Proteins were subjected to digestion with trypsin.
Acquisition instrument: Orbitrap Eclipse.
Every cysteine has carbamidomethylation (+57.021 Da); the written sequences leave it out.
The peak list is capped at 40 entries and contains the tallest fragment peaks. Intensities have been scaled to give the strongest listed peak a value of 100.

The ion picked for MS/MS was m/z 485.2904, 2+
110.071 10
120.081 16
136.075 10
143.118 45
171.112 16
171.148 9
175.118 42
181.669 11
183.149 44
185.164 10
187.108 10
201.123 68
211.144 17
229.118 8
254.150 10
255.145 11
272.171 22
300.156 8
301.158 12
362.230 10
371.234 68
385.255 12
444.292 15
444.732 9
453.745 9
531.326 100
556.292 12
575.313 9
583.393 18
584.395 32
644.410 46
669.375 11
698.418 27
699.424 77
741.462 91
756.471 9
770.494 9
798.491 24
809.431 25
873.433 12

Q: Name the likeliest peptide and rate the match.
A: DIPLSGLVR
Chance of being right: 99%
Other contenders: n/a

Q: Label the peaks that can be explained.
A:
internal-GL-CO: 143.118
internal-GL: 171.112
y1: 175.118
internal-IP-CO: 183.149
a2: 201.123
internal-IP: 211.144
b2: 229.118
y7-H2O++: 362.230
y7++: 371.234
y4: 444.292
y5: 531.326
y6: 644.410
y7: 741.462

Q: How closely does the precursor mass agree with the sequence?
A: Error in ppm: +0.8 (calculated m/z 485.2900).

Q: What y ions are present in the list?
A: y1, y4, y5, y6 and y7.

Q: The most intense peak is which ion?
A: The annotation at m/z 531.326 is y5, which stands for the last 5 residues (SGLVR), charge 1+.

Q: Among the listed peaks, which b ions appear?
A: b2.